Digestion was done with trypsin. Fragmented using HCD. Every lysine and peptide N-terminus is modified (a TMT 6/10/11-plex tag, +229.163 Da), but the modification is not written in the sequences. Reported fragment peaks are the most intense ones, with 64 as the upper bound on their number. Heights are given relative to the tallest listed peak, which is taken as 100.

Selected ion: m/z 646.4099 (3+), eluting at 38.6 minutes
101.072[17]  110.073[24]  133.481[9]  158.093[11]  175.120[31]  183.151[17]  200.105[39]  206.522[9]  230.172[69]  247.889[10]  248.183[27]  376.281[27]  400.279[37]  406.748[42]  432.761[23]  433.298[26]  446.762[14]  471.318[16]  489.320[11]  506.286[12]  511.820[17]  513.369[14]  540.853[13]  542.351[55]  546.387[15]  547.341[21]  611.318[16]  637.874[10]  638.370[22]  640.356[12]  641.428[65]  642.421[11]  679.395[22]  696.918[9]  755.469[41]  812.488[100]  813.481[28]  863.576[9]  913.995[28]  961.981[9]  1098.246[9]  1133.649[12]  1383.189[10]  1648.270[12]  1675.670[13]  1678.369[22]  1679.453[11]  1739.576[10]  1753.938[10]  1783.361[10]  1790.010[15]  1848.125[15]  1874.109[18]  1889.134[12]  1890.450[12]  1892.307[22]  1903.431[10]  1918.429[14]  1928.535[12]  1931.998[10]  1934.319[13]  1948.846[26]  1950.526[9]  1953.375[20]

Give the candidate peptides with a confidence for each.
{"AVAAVNGPIAQAVLGK": "99%"}

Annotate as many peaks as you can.
376.281: y1, 433.298: y2, 546.387: y3, 400.279: b2, 471.318: b3, 542.351: b4, 641.428: b5, 755.469: b6, 812.488: b7, 101.072: imm Q, 230.172: whole tag

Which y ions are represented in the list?
y1, y2 and y3.

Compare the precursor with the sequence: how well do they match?
A theoretical m/z of 646.4031 puts the error at +10.5 ppm.